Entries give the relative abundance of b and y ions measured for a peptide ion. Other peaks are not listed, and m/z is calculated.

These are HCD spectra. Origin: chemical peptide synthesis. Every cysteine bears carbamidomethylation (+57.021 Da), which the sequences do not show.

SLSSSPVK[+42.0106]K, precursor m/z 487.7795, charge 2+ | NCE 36
147.11 14 y1+
201.12 64 b2+
257.17 10 y4++
288.16 10 b3+
300.69 1 y5++
317.22 100 y2+
416.29 11 y3+
513.34 93 y4+
600.37 38 y5+
658.34 1 b7+
687.40 23 y6+
774.44 87 y7+

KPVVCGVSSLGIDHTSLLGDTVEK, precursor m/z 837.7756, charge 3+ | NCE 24
147.11 50 y1+
226.15 33 b2+
276.16 50 y2+
325.22 33 b3+
424.29 50 b4+
476.27 50 y4+
591.30 17 y5+
600.32 83 y11++
648.32 50 y6+
657.83 33 y12++
725.38 100 b14++
742.88 33 y14++
761.40 33 y7+
775.90 100 b15++
799.43 17 y15++
819.42 33 b16++
874.49 17 y8+
875.96 50 b17++
886.46 33 y17++
932.50 83 b18++
961.52 67 y9+
964.50 50 y19++
1018.53 83 b20++
1027.56 17 b10+
1044.52 67 y20++
1062.57 50 y10+
1069.05 17 b21++
1084.58 17 b11+
1094.05 83 y21++
1118.59 33 b22++
1143.59 50 y22++
1183.11 67 b23++
1192.11 67 y23++
1197.67 17 b12+
1312.69 33 b13+
1314.65 33 y12+

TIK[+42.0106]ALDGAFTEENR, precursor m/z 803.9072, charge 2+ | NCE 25
175.12 3 y1+
215.14 11 b2+
289.16 7 y2+
385.24 56 b3+
418.20 11 y3+
456.28 38 b4+
547.25 10 y4+
569.37 14 b5+
648.29 24 y5+
684.39 10 b6+
696.84 100 y12++
741.41 2 b7+
753.38 4 y13++
795.36 40 y6+
812.45 7 b8+
866.40 13 y7+
923.42 60 y8+
959.52 4 b9+
1038.45 83 y9+
1151.53 67 y10+
1222.57 86 y11+
1392.68 26 y12+

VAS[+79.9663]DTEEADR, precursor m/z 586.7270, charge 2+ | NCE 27
171.11 64 b2+
175.12 21 y1+
290.15 12 y2+
338.11 14 b3+
361.18 25 y3+
490.23 32 y4+
537.19 15 y9++
554.19 4 b5+
619.27 44 y5+
720.32 44 y6+
835.34 30 y7+
1002.34 100 y8+
1073.38 26 y9+

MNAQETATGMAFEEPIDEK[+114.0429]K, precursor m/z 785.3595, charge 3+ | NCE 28
147.11 7 y1+
246.09 22 b2+
317.13 15 b3+
389.25 15 y2+
422.23 36 y6++
445.19 4 b4+
518.29 10 y3+
574.23 4 b5+
624.81 5 y9++
633.32 20 y4+
660.33 5 y10++
746.40 8 y5+
754.36 4 y12++
804.88 5 y13++
840.40 4 y14++
843.46 100 y6+
890.92 9 y15++
904.38 16 b9+
955.45 15 y16++
972.50 33 y7+
1035.42 9 b10+
1054.99 9 y18++
1101.54 32 y8+
1106.46 12 b11+
1248.61 20 y9+
1319.65 16 y10+
1507.71 7 y12+

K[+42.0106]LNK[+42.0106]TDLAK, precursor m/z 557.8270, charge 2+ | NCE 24
147.11 22 y1+
218.15 18 y2+
284.20 38 b2+
331.23 16 y3+
398.24 8 b3+
416.23 3 y7++
446.26 7 y4+
449.26 1 b7++
484.77 1 b8++
547.31 22 y5+
568.35 12 b4+
669.39 1 b5+
717.41 14 y6+
784.42 13 b6+
831.46 100 y7+
897.50 10 b7+
944.54 17 y8+
968.54 11 b8+

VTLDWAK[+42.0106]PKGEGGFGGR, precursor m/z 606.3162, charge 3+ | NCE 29
175.12 1 y1+
201.12 43 b2+
289.16 2 y3+
429.23 10 b4+
432.72 5 y9++
481.25 30 y10++
550.27 10 y6+
566.30 32 y11++
601.82 44 y12++
686.35 4 b6+
694.86 59 y13++
736.34 17 y8+
752.37 87 y14++
808.91 100 y15++
859.44 48 y16++
864.43 10 y9+
961.48 77 y10+
1131.59 7 y11+
1202.63 4 y12+

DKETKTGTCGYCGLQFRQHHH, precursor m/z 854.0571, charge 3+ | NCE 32
156.08 100 y1+
244.13 17 b2+
293.14 20 y2+
373.17 26 b3+
430.19 7 y3+
474.22 15 b4+
558.25 2 y4+
580.30 3 y9++
602.31 19 b5+
660.31 4 y10++
703.36 6 b6+
714.35 4 y5+
770.35 9 y12++
850.37 6 b15++
861.43 8 b8+
900.89 7 y14++
929.40 28 y15++
979.93 60 y16++
989.48 6 y7+
1043.98 19 y17++
1065.99 3 b18++
1094.50 25 y18++
1134.52 23 b19++
1159.02 15 y19++
1203.05 20 b20++

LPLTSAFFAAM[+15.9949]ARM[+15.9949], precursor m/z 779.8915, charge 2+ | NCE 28
211.14 100 b2+
324.23 23 b3+
425.28 36 b4+
512.31 14 b5+
540.23 14 y4+
611.26 25 y5+
682.30 29 y6+
723.35 91 y13++
730.41 26 b7+
829.37 46 y7+
976.44 62 y8+
1047.47 44 y9+
1134.51 46 y10+
1235.55 35 y11+
1348.64 23 y12+